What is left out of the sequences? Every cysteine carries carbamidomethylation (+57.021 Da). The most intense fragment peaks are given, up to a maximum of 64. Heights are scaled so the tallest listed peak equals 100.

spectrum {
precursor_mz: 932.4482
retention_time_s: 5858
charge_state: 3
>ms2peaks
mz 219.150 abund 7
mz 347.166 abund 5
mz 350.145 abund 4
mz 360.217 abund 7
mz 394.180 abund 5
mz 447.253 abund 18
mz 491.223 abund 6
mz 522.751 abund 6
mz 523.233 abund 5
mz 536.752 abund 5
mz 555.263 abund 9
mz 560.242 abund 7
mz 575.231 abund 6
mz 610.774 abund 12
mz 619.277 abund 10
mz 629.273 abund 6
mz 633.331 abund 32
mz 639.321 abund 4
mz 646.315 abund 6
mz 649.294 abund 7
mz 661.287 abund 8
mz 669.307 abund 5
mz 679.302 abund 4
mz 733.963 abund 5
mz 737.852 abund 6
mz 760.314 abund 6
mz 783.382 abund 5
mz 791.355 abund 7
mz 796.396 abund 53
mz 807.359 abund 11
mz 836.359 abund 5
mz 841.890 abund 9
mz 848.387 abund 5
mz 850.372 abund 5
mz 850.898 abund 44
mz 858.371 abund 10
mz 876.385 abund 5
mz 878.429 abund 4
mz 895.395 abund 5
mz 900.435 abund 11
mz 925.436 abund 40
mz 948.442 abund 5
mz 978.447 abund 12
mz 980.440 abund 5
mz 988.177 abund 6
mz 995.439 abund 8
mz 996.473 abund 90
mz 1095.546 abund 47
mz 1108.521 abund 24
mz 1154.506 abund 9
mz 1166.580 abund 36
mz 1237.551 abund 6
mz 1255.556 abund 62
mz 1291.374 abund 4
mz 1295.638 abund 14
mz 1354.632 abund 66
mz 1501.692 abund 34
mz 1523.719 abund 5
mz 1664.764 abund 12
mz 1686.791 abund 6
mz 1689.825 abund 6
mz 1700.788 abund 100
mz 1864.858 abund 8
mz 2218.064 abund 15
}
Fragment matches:
y(4): 447.253
y(5): 633.331
y(6): 796.396
y(7): 925.436
y(8): 996.473
y(9): 1095.546
y(10): 1166.580
y(19): 2218.064
b(6): 491.223
b(8): 679.302
b(9): 807.359
b(11): 995.439
b(12): 1108.521
b(13): 1255.556
b(14): 1354.632
b(15): 1501.692
b(17): 1700.788
b(7)-H2O: 560.242
b(8)-H2O: 661.287
b(10)-H2O: 876.385
b(13)-H2O: 1237.551
int(M(+15.99)VF): 394.180
Likeliest peptide: VGGGYGSTQSTIM(+15.99)VFQAVAEYWSNVK - 99%
Modifications: oxidation on M13
Monoisotopic mass: 2794.3272 Da
Mass error: -1.6 ppm
Measured neutral mass: 2794.323 Da

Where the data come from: enzyme=trypsin. Tandem mass spectra were obtained on timsTOF Pro.